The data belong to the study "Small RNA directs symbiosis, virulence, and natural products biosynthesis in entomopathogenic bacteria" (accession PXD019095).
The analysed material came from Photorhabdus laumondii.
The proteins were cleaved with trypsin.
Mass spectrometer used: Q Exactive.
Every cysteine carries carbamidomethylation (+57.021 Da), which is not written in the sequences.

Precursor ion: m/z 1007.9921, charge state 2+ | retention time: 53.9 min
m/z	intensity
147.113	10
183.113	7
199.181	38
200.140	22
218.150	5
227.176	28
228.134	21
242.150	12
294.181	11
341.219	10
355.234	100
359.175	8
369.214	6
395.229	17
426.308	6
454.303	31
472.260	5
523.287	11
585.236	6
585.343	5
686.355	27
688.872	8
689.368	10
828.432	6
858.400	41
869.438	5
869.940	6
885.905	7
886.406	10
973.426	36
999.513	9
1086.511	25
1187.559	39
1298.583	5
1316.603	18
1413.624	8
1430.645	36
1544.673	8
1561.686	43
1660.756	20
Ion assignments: y1 147.11 | y2 294.18 | y3 395.23 | y4 523.29 | y5 686.36 | y7 858.40 | y8 973.43 | y9 1086.51 | y10 1187.56 | y11 1316.60 | y12 1430.65 | y13 1561.69 | y14 1660.76 | b2 227.18 | b3 355.23 | b4 454.30 | b5 585.34 | b7 828.43 | y11-H2O 1298.58 | y12-NH3 1413.62 | y15-H2O²⁺ 885.91 | a2 199.18 | a4 426.31 | int QV-CO 200.14 | int QV 228.13 | int IQ 242.15 | int IQV 341.22 | int QVM 359.18 | int IQVM 472.26 | y15-H2O²⁺ M+1 886.41
Possible sequences:
1) LIQVMNETLDGDYQTFK (confidence 99%)
Modifications: none
Calculated monoisotopic mass: 2013.9717 Da
Precursor mass error: -1.0 ppm
Share of listed intensity explained: 90%
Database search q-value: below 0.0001
Protein: Pyruvate dehydrogenase E1 component (aceE, A0A6L9JKQ6)
Position in protein: 311-327
Species: Photorhabdus laumondii
Precursor neutral mass: 2013.970 Da